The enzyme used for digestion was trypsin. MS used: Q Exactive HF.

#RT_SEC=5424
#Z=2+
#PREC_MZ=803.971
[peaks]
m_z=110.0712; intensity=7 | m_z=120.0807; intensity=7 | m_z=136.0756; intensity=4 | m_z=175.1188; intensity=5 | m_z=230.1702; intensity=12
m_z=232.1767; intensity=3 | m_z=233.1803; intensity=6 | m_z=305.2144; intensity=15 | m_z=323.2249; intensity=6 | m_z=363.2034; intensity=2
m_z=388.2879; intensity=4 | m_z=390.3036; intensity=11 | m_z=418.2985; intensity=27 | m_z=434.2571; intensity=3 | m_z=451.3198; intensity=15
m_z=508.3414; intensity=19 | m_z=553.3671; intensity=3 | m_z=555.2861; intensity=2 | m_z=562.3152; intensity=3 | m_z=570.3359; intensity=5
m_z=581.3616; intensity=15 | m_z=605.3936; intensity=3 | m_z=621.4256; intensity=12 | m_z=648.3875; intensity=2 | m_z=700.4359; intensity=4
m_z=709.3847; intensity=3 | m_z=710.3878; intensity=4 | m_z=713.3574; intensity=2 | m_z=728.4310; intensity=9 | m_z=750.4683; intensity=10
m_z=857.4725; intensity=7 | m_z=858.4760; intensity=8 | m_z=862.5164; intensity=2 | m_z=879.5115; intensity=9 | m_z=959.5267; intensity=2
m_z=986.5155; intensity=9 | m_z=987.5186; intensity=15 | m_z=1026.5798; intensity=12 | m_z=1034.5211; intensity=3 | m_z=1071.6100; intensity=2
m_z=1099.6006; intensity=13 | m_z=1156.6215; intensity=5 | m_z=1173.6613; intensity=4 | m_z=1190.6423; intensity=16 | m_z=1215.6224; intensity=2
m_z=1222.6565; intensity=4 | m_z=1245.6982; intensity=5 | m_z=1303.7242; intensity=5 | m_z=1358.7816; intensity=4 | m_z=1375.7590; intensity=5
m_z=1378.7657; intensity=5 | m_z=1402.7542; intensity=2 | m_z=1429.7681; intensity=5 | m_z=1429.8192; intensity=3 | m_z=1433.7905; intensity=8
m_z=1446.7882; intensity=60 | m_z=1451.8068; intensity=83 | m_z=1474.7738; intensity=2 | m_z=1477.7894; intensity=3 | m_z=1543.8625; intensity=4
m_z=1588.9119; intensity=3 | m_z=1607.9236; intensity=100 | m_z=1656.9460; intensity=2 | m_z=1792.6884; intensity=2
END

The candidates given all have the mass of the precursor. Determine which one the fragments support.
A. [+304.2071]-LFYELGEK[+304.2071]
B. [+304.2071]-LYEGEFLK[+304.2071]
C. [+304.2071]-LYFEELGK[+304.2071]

[+304.2071]-LYFEELGK[+304.2071] (C). b and y ions matched to peaks: 7 for A, 5 for B and 13 for C.

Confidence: 0.99
Labelled peaks: 120.0807 is imm. F, 136.0756 is imm. Y, 305.2144 is intact tag, 390.3036 is a1, 418.2985 is b1, 451.3198 is y1, 508.3414 is y2, 553.3671 is a2, 581.3616 is b2, 621.4256 is y3, 700.4359 is a3, 728.4310 is b3, 750.4683 is y4, 857.4725 is b4, 879.5115 is y5, 986.5155 is b5, 1026.5798 is y6, 1071.6100 is a6, 1099.6006 is b6, 1156.6215 is b7